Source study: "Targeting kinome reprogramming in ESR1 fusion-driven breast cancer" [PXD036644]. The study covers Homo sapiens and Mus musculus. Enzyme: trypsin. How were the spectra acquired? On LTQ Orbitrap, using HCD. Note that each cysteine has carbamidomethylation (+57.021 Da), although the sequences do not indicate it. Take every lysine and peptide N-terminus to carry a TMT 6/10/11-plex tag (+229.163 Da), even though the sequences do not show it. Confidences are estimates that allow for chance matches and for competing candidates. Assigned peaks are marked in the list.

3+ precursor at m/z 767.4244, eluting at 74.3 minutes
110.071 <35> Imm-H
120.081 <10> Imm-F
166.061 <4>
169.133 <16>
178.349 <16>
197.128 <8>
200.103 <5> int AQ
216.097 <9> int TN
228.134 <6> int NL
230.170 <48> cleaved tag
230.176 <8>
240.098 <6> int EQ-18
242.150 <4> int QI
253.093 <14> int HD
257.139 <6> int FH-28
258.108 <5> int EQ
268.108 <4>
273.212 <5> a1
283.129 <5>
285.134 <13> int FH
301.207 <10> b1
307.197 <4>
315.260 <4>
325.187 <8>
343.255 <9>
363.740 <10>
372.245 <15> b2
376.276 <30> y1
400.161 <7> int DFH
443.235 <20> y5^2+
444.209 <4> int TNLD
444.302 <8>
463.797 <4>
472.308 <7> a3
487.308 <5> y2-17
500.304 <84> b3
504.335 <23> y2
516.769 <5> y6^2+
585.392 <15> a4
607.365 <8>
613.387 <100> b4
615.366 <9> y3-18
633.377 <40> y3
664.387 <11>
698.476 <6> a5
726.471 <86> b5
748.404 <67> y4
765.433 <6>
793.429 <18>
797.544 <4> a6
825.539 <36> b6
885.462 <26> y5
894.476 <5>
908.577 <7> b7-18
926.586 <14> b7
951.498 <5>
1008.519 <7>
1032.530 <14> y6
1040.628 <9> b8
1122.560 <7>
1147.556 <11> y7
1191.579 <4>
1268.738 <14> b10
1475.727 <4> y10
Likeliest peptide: AAQILVTNLDFHDEQK
How sure: 0.99
Modified residues: only the fixed ones | Molecular formula: C97[13C]8H168N24[15N]2O31 | Precursor mass error: -2.8 ppm | Stretches of unproven order: none